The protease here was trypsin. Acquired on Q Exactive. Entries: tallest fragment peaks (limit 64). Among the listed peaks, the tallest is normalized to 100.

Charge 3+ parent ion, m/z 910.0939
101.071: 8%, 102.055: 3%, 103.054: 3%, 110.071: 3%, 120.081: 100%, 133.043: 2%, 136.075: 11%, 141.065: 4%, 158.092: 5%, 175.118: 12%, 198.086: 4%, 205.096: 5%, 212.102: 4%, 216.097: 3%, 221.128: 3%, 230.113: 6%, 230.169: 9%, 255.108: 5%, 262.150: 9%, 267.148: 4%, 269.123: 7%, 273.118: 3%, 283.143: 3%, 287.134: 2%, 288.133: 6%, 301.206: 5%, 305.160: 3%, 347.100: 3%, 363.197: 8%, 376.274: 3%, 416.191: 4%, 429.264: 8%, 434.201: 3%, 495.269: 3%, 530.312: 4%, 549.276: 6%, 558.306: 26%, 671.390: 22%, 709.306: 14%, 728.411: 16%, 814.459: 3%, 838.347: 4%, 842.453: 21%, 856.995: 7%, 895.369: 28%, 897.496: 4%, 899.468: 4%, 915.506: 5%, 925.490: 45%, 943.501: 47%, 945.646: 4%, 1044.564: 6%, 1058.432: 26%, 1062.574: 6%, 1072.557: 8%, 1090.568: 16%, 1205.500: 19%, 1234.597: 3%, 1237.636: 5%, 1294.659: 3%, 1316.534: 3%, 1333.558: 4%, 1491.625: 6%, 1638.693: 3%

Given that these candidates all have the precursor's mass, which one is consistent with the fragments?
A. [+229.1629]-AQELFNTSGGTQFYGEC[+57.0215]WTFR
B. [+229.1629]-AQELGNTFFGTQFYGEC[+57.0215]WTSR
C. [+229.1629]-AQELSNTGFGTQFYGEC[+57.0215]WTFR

Option: B; peptide: [+229.1629]-AQELGNTFFGTQFYGEC[+57.0215]WTSR.

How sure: very strong, 99%
What each peak is:
Imm-F 120.08
b7 943.50
b7-H2O 925.49
y7 895.37
y8 1058.43
b3 558.31
b4 671.39
b6 842.45
y9 1205.50
b8 1090.57
b5 728.41
y5 709.31
y1 175.12
Imm-Y 136.08
cleaved tag 230.17
y2 262.15
b8-H2O 1072.56
y3 363.20
Imm-Q 101.07
b2 429.26
GTQ-H2O internal 269.12
y4 549.28
TQ internal 230.11
WT internal 288.13
y12 1491.63
a8 1062.57
a7 915.51
y1-NH3 158.09
b9 1237.64
b1 301.21
GNT-H2O internal 255.11
FG internal 205.10
y6 838.35
NT-H2O internal 198.09
y10 1333.56
TQ-H2O internal 212.10
a3 530.31
y10-NH3 1316.53
NT internal 216.10
GEC[+57.0215] internal 347.10
b10 1294.66
FGTQ internal 434.20
a6 814.46
y13 1638.69
GNT internal 273.12
Imm-E 102.06
Imm-C(cam) 133.04
GTQ internal 287.13